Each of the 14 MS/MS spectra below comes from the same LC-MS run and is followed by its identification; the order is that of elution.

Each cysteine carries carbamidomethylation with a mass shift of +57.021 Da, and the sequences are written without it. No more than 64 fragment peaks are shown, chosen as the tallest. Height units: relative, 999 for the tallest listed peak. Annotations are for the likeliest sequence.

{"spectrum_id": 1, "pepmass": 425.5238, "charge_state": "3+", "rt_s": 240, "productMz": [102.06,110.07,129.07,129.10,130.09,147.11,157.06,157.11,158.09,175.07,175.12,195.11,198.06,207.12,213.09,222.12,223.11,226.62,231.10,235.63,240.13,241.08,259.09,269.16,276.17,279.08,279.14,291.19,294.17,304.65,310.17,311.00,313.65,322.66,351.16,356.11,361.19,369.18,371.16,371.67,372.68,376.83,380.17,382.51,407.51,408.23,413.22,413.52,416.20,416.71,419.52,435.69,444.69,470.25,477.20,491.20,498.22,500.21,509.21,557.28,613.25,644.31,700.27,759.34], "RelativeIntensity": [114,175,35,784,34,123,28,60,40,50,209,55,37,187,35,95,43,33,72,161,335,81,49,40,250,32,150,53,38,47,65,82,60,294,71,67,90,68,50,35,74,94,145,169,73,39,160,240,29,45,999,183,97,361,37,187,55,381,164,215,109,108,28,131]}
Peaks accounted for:
* 175.12 = y1 +R
* 276.17 = y2 +T
* 413.22 = y3 +H
* 207.12 = y3++
* 470.25 = y4 +G
* 235.63 = y4++
* 557.28 = y5 +S
* 279.14 = y5++
* 644.31 = y6 +S
* 322.66 = y6++
* 759.34 = y7 +D
* 380.17 = y7++
* 444.69 = y8++ +E
* 509.21 = y9++ +E
* 382.51 = y10+++ +K
* 500.21 = b9++
* 157.11 = y1-H2O
* 158.09 = y1-NH3
* 226.62 = y4-H2O++
* 313.65 = y6-H2O++
* 371.16 = y7-H2O++
* 435.69 = y8-H2O++
* 240.13 = b2-H2O
* 369.18 = b3-H2O
* 498.22 = b4-H2O
* 613.25 = b5-H2O
* 700.27 = b6-H2O
* 491.20 = b9-H2O++
* 102.06 = a1
* 419.52 = prec-H2O+++
* 157.06 = internal-SS-H2O
* 175.07 = internal-SS
* 231.10 = internal-EE-CO
* 241.08 = internal-EE-H2O
* 259.09 = internal-EE
* 110.07 = imm. H
Leading candidate: EKEEDSSGHTR
Match confidence: confident
PTMs: none
Share of listed intensity explained: 71%

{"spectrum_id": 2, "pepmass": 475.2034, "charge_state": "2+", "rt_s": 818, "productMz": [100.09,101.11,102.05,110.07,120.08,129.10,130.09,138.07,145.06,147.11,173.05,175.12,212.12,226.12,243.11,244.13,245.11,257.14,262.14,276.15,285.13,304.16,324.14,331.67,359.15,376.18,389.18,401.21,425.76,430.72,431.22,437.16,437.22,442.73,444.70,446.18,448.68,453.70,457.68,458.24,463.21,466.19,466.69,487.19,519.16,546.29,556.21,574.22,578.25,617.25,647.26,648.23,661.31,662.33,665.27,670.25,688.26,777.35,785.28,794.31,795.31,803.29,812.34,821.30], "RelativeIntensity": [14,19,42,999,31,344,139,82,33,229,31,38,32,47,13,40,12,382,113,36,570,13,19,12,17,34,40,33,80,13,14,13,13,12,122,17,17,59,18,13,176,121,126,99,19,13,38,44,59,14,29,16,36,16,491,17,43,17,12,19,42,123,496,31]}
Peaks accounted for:
* 147.11 = y1 +K
* 262.14 = y2 +D
* 376.18 = y3 +N
* 463.21 = y4 +S
* 665.27 = y6 +SD
* 812.34 = y7 +F
* 285.13 = b2 +HF
* 487.19 = b4 +SD
* 574.22 = b5 +S
* 688.26 = b6 +N
* 803.29 = b7 +D
* 129.10 = y1-H2O
* 130.09 = y1-NH3
* 244.13 = y2-H2O
* 245.11 = y2-NH3
* 359.15 = y3-NH3
* 446.18 = y4-NH3
* 647.26 = y6-H2O
* 795.31 = y7-NH3
* 556.21 = b5-H2O
* 670.25 = b6-H2O
* 785.28 = b7-H2O
* 257.14 = a2
* 466.19 = prec-H2O++
* 466.69 = prec-NH3++
* 437.16 = internal-FSDS
* 101.11 = imm. K
* 110.07 = imm. H
* 120.08 = imm. F
Leading candidate: HFSDSNDK
Match confidence: confident
PTMs: none
Share of listed intensity explained: 82%

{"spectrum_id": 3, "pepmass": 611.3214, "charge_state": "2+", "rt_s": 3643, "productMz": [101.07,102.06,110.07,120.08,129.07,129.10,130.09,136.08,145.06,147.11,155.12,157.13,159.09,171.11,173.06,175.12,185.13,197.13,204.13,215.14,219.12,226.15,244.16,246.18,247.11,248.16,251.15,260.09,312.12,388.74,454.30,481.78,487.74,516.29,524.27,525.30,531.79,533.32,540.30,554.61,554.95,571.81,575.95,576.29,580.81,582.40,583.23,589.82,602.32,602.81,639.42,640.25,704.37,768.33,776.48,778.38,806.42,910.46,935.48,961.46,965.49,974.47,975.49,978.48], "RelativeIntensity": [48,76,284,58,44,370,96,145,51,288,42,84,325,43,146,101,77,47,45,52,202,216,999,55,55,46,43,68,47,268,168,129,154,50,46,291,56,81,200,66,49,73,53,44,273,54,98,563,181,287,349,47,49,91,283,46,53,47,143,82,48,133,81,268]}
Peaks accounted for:
* 147.11 = y1 +K
* 244.16 = y2 +P
* 454.30 = y4 +PL
* 582.40 = y5 +K
* 639.42 = y6 +G
* 776.48 = y7 +H
* 388.74 = y7++
* 481.78 = y8++ +W
* 525.30 = y9++ +S
* 173.06 = b1 +(+43.01)-E
* 260.09 = b2 +S
* 583.23 = b4 +WH
* 640.25 = b5 +G
* 768.33 = b6 +K
* 978.48 = b8 +PL
* 129.10 = y1-H2O
* 130.09 = y1-NH3
* 226.15 = y2-H2O
* 516.29 = y9-H2O++
* 145.06 = a1
* 602.32 = prec-H2O++
* 602.81 = prec-NH3++
* 102.06 = imm. E
* 110.07 = imm. H
* 159.09 = imm. W
Leading candidate: (+43.01)-ESWHGKPLPK
Match confidence: confident
PTMs: carbamylation on the N-terminus
Share of listed intensity explained: 61%

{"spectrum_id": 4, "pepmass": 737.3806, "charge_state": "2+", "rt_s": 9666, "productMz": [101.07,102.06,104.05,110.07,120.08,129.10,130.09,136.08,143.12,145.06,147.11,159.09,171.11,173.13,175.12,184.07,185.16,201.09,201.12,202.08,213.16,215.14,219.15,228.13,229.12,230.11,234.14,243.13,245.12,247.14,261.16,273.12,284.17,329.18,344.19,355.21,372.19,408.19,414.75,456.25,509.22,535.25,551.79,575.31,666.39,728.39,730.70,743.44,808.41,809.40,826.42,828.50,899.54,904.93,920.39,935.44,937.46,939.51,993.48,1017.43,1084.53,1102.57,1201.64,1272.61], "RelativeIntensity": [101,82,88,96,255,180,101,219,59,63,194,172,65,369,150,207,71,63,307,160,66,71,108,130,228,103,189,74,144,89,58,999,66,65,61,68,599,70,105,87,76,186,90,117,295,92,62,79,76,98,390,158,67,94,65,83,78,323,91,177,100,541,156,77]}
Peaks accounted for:
* 147.11 = y1 +K
* 284.17 = y2 +H
* 355.21 = y3 +A
* 456.25 = y4 +T
* 666.39 = y6 +PL
* 826.42 = y7 +C
* 939.51 = y8 +L
* 1102.57 = y9 +Y
* 551.79 = y9++
* 1201.64 = y10 +V
* 145.06 = b1 +(+43.01)-T
* 202.08 = b2 +G
* 273.12 = b3 +A
* 372.19 = b4 +V
* 535.25 = b5 +Y
* 129.10 = y1-H2O
* 130.09 = y1-NH3
* 808.41 = y7-H2O
* 809.40 = y7-NH3
* 184.07 = b2-H2O
* 245.12 = a3
* 344.19 = a4
* 143.12 = internal-AV-CO
* 171.11 = internal-AV
* 215.14 = internal-LT
* 228.13 = internal-GAV
* 110.07 = imm. H
* 136.08 = imm. Y
Leading candidate: (+43.01)-TGAVYLCPLTAHK
Match confidence: confident
PTMs: carbamylation on the N-terminus
Share of listed intensity explained: 57%

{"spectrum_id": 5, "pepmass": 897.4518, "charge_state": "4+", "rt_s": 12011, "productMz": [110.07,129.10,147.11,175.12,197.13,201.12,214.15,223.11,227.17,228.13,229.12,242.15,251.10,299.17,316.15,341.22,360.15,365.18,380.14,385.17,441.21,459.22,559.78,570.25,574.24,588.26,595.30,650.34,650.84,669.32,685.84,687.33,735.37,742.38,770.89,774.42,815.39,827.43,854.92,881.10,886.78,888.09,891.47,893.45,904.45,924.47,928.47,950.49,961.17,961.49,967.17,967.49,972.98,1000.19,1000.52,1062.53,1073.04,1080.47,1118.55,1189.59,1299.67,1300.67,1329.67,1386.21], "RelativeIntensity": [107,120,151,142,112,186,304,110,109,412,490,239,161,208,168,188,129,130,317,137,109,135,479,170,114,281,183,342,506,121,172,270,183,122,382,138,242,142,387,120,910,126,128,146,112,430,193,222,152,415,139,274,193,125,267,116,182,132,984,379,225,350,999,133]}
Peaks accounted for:
* 147.11 = y1 +K
* 365.18 = y3 +SM
* 1118.55 = y10
* 559.78 = y10++
* 1189.59 = y11 +A
* 595.30 = y11++
* 854.92 = y16++
* 904.45 = y17++ +V
* 972.98 = y18++ +H
* 1073.04 = y20++ +SI
* 1329.67 = y25++
* 886.78 = y25+++
* 1386.21 = y26++ +L
* 924.47 = y26+++
* 229.12 = b2 +LD
* 316.15 = b3 +S
* 588.26 = b7
* 687.33 = b8 +V
* 815.39 = b9 +Q
* 928.47 = b10 +L
* 129.10 = y1-H2O
* 385.17 = b4-H2O
* 570.25 = b7-H2O
* 669.32 = b8-H2O
* 201.12 = a2
* 197.13 = internal-VP
* 214.15 = internal-QL-CO
* 228.13 = internal-VQ
* 242.15 = internal-QL
* 299.17 = internal-AVQ
* 341.22 = internal-VQL
* 110.07 = imm. H
Leading candidate: LDSSGGAVQLPDTSISIHVPEGHVAPGETQQISMK at M+1
Match confidence: probable
PTMs: none
Share of listed intensity explained: 61%

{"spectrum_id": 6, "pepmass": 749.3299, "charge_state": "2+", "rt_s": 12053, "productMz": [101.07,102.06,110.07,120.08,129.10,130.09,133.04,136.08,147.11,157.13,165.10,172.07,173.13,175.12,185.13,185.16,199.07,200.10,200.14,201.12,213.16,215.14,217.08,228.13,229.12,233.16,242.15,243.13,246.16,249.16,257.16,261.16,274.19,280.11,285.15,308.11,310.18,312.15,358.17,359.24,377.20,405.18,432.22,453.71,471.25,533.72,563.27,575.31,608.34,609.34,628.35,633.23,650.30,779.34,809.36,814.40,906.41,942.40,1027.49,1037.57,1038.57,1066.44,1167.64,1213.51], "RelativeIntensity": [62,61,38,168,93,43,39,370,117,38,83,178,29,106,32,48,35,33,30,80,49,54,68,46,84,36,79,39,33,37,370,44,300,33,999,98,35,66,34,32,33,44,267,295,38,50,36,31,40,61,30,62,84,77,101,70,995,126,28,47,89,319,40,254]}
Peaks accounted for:
* 175.12 = y1 +R
* 274.19 = y2 +V
* 809.36 = y6
* 405.18 = y6++
* 906.41 = y7 +P
* 453.71 = y7++
* 1066.44 = y8 +C
* 533.72 = y8++
* 1213.51 = y9 +F
* 172.07 = b2 +(+43.01)-GA
* 285.15 = b3 +I
* 432.22 = b4 +F
* 257.16 = a3
* 157.13 = internal-AI-CO
* 185.13 = internal-AI
* 233.16 = internal-IF-CO
* 261.16 = internal-IF
* 280.11 = internal-FC-CO
* 308.11 = internal-FC
* 633.23 = internal-PPCYD
* 120.08 = imm. F
* 133.04 = imm. C(cam)
* 136.08 = imm. Y
Leading candidate: (+43.01)-GAIFCPPCYDVR
Match confidence: confident
PTMs: carbamylation on the N-terminus
Share of listed intensity explained: 70%

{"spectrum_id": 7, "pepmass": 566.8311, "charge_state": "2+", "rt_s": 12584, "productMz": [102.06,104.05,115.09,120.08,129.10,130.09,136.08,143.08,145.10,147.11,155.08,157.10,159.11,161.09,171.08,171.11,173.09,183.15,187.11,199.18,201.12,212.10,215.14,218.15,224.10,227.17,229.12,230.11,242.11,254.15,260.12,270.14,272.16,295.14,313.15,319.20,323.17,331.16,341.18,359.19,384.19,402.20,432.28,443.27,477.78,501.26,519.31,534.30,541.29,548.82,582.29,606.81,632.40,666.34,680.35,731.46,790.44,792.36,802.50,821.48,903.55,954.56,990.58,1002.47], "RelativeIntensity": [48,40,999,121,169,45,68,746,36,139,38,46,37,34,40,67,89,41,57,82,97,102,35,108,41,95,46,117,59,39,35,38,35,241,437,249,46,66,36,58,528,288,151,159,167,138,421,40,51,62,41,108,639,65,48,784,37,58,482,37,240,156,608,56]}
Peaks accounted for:
* 147.11 = y1 +K
* 218.15 = y2 +A
* 319.20 = y3 +T
* 432.28 = y4 +I
* 519.31 = y5 +S
* 632.40 = y6 +L
* 731.46 = y7 +V
* 802.50 = y8 +A
* 903.55 = y9 +T
* 990.58 = y10 +S
* 143.08 = b1 +(+43.01)-V
* 230.11 = b2 +S
* 331.16 = b3 +T
* 402.20 = b4 +A
* 501.26 = b5 +V
* 129.10 = y1-H2O
* 130.09 = y1-NH3
* 201.12 = y2-NH3
* 443.27 = y9-H2O++
* 212.10 = b2-H2O
* 313.15 = b3-H2O
* 384.19 = b4-H2O
* 115.09 = a1
* 145.10 = internal-TA-CO
* 155.08 = internal-TA-H2O
* 171.11 = internal-AV
* 173.09 = internal-TA
* 215.14 = internal-IT
* 242.11 = internal-STA-H2O
* 254.15 = internal-TAV-H2O
* 260.12 = internal-STA
* 272.16 = internal-TAV
* 359.19 = internal-STAV
Leading candidate: (+43.01)-VSTAVLSITAK
Match confidence: confident
PTMs: carbamylation on the N-terminus
Share of listed intensity explained: 80%

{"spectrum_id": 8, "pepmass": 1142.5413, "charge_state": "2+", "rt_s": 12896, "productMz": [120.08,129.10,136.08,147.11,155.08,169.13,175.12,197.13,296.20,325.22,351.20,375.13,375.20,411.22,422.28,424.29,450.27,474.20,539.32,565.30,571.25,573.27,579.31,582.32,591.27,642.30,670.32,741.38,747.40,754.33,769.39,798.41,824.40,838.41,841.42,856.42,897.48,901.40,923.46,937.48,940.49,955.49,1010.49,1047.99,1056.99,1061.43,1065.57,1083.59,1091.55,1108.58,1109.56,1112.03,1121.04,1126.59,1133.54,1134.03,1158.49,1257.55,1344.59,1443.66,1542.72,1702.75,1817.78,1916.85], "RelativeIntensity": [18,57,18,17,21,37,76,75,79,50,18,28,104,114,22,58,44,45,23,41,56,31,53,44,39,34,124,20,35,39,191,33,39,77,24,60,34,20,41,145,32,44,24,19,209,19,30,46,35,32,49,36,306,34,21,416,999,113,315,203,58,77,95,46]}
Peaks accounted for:
* 175.12 = y1 +R
* 375.20 = y3 +AE
* 591.27 = y5 +TD
* 754.33 = y6 +Y
* 901.40 = y7 +F
* 1061.43 = y8 +C
* 1158.49 = y9 +P
* 1257.55 = y10 +V
* 1344.59 = y11 +S
* 1443.66 = y12 +V
* 1542.72 = y13 +V
* 1702.75 = y14 +C
* 1817.78 = y15 +D
* 1916.85 = y16 +V
* 1056.99 = y18++ +PV
* 582.32 = b5
* 841.42 = b7 +CV
* 940.49 = b8 +V
* 1126.59 = b10 +SV
* 1047.99 = y18-H2O++
* 351.20 = b3-NH3
* 450.27 = b4-NH3
* 565.30 = b5-NH3
* 824.40 = b7-NH3
* 923.46 = b8-NH3
* 1010.49 = b9-NH3
* 1108.58 = b10-H2O
* 1109.56 = b10-NH3
* 1133.54 = prec-H2O++
* 1134.03 = prec-NH3++
* 169.13 = internal-PV-CO
* 197.13 = internal-PV
* 296.20 = internal-PVV
* 375.13 = internal-VDC
* 411.22 = internal-PVVD
* 474.20 = internal-VVDC
* 571.25 = internal-PVVDC
* 670.32 = internal-PVVDCV
* 120.08 = imm. F
* 136.08 = imm. Y
Leading candidate: (+43.01)-KPVVDCVVSVPCFYTDAER
Match confidence: confident
PTMs: carbamylation on the N-terminus
Share of listed intensity explained: 73%

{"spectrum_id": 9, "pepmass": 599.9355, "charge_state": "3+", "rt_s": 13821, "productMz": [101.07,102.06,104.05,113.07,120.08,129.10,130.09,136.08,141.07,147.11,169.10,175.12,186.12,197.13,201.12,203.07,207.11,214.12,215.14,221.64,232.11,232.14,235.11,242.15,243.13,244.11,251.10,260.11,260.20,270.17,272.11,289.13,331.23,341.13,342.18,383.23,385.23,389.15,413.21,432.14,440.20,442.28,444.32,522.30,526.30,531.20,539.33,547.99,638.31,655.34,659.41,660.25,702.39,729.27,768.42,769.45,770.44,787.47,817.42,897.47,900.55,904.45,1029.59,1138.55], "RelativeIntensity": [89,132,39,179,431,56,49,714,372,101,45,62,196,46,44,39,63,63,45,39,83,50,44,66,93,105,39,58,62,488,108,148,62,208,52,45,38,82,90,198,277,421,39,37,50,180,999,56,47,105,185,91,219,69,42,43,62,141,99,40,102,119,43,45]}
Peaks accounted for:
* 175.12 = y1 +R
* 232.14 = y2 +G
* 442.28 = y4 +PL
* 221.64 = y4++
* 539.33 = y5 +P
* 270.17 = y5++
* 702.39 = y6 +Y
* 817.42 = y7 +D
* 904.45 = y8 +S
* 1138.55 = y10 +SF
* 141.07 = b1 +(+43.01)-P
* 272.11 = b2 +M
* 432.14 = b3 +C
* 531.20 = b4 +V
* 660.25 = b5 +E
* 522.30 = y5-NH3
* 729.27 = b6-H2O
* 113.07 = a1
* 244.11 = a2
* 203.07 = internal-SD
* 207.11 = internal-SF-CO
* 232.11 = internal-CV-CO
* 235.11 = internal-SF
* 260.11 = internal-CV
* 389.15 = internal-CVE
* 102.06 = imm. E
* 104.05 = imm. M
* 120.08 = imm. F
* 136.08 = imm. Y
Leading candidate: (+43.01)-PMCVESFSDYPPLGR
Match confidence: confident
PTMs: carbamylation on the N-terminus
Share of listed intensity explained: 66%

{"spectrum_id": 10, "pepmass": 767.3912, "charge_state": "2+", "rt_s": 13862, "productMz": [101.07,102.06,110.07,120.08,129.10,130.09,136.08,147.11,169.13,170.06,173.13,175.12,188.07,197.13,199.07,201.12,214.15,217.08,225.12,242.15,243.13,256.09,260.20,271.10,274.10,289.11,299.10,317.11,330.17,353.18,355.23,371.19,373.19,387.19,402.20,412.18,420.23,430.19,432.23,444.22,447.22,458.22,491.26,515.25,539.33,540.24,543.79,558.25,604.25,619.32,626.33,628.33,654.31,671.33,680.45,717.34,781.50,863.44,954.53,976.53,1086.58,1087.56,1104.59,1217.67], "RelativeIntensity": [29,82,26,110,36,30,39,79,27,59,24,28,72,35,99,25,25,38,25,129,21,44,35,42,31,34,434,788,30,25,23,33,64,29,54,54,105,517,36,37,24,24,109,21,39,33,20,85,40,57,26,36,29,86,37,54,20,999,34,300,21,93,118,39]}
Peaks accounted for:
* 147.11 = y1 +K
* 260.20 = y2 +L
* 420.23 = y3 +C
* 491.26 = y4 +A
* 619.32 = y5 +Q
* 863.44 = y7 +PF
* 432.23 = y7++
* 976.53 = y8 +L
* 1104.59 = y9 +Q
* 1217.67 = y10 +L
* 188.07 = b2 +(+43.01)-GS
* 317.11 = b3 +E
* 430.19 = b4 +L
* 558.25 = b5 +Q
* 671.33 = b6 +L
* 129.10 = y1-H2O
* 130.09 = y1-NH3
* 1087.56 = y9-NH3
* 170.06 = b2-H2O
* 299.10 = b3-H2O
* 412.18 = b4-H2O
* 540.24 = b5-H2O
* 654.31 = b6-NH3
* 289.11 = a3
* 402.20 = a4
* 199.07 = internal-SE-H2O
* 214.15 = internal-LQ-CO
* 217.08 = internal-SE
* 242.15 = internal-LQ
* 330.17 = internal-SEL
* 353.18 = internal-ELQ-H2O
* 355.23 = internal-LQL
* 371.19 = internal-ELQ
* 373.19 = internal-PFQ
* 444.22 = internal-PFQA
* 458.22 = internal-SELQ
* 604.25 = internal-PFQAC
* 717.34 = internal-PFQACL
* 101.07 = imm. Q
* 102.06 = imm. E
* 120.08 = imm. F
Leading candidate: (+43.01)-GSELQLPFQACLK
Match confidence: confident
PTMs: carbamylation on the N-terminus
Share of listed intensity explained: 88%

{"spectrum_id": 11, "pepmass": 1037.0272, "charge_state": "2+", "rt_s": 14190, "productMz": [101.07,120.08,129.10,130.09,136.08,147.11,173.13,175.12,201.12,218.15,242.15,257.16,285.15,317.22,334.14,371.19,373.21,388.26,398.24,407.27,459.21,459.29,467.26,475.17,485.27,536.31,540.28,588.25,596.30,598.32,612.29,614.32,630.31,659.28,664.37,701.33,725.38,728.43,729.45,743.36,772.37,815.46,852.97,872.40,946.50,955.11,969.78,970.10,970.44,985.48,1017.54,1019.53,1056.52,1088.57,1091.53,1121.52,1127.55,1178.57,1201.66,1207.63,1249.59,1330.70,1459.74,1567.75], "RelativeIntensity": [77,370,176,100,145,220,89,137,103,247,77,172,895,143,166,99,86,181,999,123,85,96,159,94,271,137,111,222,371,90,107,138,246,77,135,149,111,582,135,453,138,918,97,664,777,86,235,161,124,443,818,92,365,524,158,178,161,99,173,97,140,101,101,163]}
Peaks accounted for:
* 147.11 = y1 +K
* 218.15 = y2 +A
* 317.22 = y3 +V
* 388.26 = y4 +A
* 459.29 = y5 +A
* 728.43 = y8 +PTA
* 815.46 = y9 +S
* 946.50 = y10 +M
* 1017.54 = y11 +A
* 1088.57 = y12 +A
* 1201.66 = y13 +L
* 1330.70 = y14 +E
* 1459.74 = y15 +E
* 285.15 = b3 +(+43.01)-GAI
* 398.24 = b4 +L
* 485.27 = b5 +S
* 614.32 = b6 +E
* 743.36 = b7 +E
* 872.40 = b8 +E
* 985.48 = b9 +L
* 1056.52 = b10 +A
* 1127.55 = b11 +A
* 129.10 = y1-H2O
* 130.09 = y1-NH3
* 201.12 = y2-NH3
* 467.26 = b5-H2O
* 596.30 = b6-H2O
* 257.16 = a3
* 242.15 = internal-AAV
* 459.21 = internal-LSEE
* 475.17 = internal-SEEE
Leading candidate: (+43.01)-GAILSEEELAAMSPTAAAVAK
Match confidence: confident
PTMs: carbamylation on the N-terminus
Share of listed intensity explained: 70%

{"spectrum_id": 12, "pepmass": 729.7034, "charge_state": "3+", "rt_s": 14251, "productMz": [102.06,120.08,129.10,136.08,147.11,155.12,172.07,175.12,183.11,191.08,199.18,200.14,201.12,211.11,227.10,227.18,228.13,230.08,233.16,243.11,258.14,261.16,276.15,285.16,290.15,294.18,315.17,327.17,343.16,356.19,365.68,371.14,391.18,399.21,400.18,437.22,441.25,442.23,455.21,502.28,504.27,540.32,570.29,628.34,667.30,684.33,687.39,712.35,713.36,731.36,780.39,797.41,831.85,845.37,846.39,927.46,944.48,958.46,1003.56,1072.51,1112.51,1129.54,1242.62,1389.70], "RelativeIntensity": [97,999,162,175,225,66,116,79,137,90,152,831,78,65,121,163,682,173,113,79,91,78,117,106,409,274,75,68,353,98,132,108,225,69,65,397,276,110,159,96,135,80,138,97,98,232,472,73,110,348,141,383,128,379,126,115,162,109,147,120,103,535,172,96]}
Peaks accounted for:
* 147.11 = y1 +K
* 276.15 = y2 +E
* 391.18 = y3 +D
* 504.27 = y4 +I
* 365.68 = y6++ +PE
* 1072.51 = y9 +NLD
* 1129.54 = y10 +G
* 1242.62 = y11 +I
* 1389.70 = y12 +F
* 228.13 = b2 +NL
* 343.16 = b3 +D
* 442.23 = b4 +V
* 570.29 = b6 +GA
* 684.33 = b7 +N
* 797.41 = b8 +I
* 944.48 = b9 +F
* 129.10 = y1-H2O
* 258.14 = y2-H2O
* 712.35 = y6-H2O
* 1112.51 = y10-NH3
* 211.11 = b2-NH3
* 667.30 = b7-NH3
* 780.39 = b8-NH3
* 927.46 = b9-NH3
* 200.14 = a2
* 315.17 = a3
* 172.07 = internal-GN
* 227.10 = internal-PE
* 233.16 = internal-IF-CO
* 243.11 = internal-GAN
* 261.16 = internal-IF
* 285.16 = internal-IGN
* 356.19 = internal-GANI
* 400.18 = internal-GNLD
* 455.21 = internal-LDPE
* 102.06 = imm. E
* 120.08 = imm. F
Leading candidate: NLDVGANIFIGNLDPEIDEK at M+1
Match confidence: probable
PTMs: none
Share of listed intensity explained: 61%

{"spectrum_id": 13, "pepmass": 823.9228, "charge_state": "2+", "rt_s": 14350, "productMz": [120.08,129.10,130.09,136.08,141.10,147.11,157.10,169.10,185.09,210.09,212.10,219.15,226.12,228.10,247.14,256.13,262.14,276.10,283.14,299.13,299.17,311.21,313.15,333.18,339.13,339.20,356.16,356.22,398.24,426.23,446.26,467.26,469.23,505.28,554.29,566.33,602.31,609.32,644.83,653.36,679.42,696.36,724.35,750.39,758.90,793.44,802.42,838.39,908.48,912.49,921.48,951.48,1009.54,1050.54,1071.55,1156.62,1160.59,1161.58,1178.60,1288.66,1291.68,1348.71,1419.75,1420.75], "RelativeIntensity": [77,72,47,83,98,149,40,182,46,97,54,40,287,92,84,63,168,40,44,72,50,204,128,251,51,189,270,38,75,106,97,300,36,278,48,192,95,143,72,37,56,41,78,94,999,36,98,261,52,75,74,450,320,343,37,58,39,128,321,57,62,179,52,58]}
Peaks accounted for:
* 147.11 = y1 +K
* 262.14 = y2 +D
* 333.18 = y3 +A
* 446.26 = y4 +L
* 609.32 = y5 +Y
* 724.35 = y6 +D
* 838.39 = y7 +N
* 951.48 = y8 +L
* 1050.54 = y9 +V
* 1178.60 = y10 +Q
* 1291.68 = y11 +L
* 1348.71 = y12 +G
* 1419.75 = y13 +A
* 758.90 = y14++ +P
* 228.10 = b2 +(+43.01)-SP
* 299.13 = b3 +A
* 356.16 = b4 +G
* 469.23 = b5 +L
* 696.36 = b7 +QV
* 129.10 = y1-H2O
* 130.09 = y1-NH3
* 1160.59 = y10-H2O
* 1161.58 = y10-NH3
* 750.39 = y14-NH3++
* 210.09 = b2-H2O
* 141.10 = internal-PA-CO
* 169.10 = internal-PA
* 226.12 = internal-PAG
* 299.17 = internal-GLQ
* 339.20 = internal-PAGL
* 398.24 = internal-GLQV
* 467.26 = internal-PAGLQ
* 566.33 = internal-PAGLQV
* 136.08 = imm. Y
* 1420.75 = y13 iso1
Leading candidate: (+43.01)-SPAGLQVLNDYLADK
Match confidence: confident
PTMs: carbamylation on the N-terminus
Share of listed intensity explained: 72%

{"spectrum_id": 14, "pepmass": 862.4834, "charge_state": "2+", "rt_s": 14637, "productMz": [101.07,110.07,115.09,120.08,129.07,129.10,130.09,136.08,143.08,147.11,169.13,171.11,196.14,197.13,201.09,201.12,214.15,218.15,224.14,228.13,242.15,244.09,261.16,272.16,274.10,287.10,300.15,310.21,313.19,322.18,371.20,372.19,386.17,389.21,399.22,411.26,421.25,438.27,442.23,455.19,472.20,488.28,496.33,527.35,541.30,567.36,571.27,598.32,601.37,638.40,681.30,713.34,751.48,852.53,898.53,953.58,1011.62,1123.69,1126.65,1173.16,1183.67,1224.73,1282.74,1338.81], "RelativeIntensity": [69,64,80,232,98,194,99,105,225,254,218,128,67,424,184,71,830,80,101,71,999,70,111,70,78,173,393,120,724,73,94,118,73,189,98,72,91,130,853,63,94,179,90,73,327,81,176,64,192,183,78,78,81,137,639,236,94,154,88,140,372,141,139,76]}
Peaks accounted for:
* 147.11 = y1 +K
* 261.16 = y2 +N
* 389.21 = y3 +Q
* 488.28 = y4 +V
* 601.37 = y5 +L
* 898.53 = y8 +PTV
* 1011.62 = y9 +I
* 1126.65 = y10 +D
* 1183.67 = y11 +G
* 1282.74 = y12 +V
* 143.08 = b1 +(+43.01)-V
* 242.15 = b2 +V
* 313.19 = b3 +A
* 442.23 = b4 +E
* 541.30 = b5 +V
* 598.32 = b6 +G
* 713.34 = b7 +D
* 129.10 = y1-H2O
* 130.09 = y1-NH3
* 372.19 = y3-NH3
* 224.14 = b2-H2O
* 115.09 = a1
* 214.15 = a2
* 171.11 = internal-VA
* 201.09 = internal-AE
* 201.12 = internal-TV
* 228.13 = internal-VQ
* 300.15 = internal-VAE
* 399.22 = internal-VAEV
* 411.26 = internal-IPTV
* 101.07 = imm. Q
Leading candidate: (+43.01)-VVAEVGDIPTVLVQNK
Match confidence: confident
PTMs: carbamylation on the N-terminus
Share of listed intensity explained: 66%
Probably mixed in: QIPVLQTNNGPSLTGLTTIAAHLVK [z=3] - b4 438.27, y4 496.33, y5 567.36, y6 638.40, y7 751.48, y8 852.53, y9 953.58, y12 1224.73

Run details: The analysed material came from Homo sapiens. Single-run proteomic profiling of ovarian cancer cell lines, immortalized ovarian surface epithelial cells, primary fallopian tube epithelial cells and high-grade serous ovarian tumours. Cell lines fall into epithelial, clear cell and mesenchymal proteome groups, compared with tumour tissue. Sample details: material: cell line; strain: 59M. Protease for the digest: trypsin. Tandem mass spectra were obtained by HCD.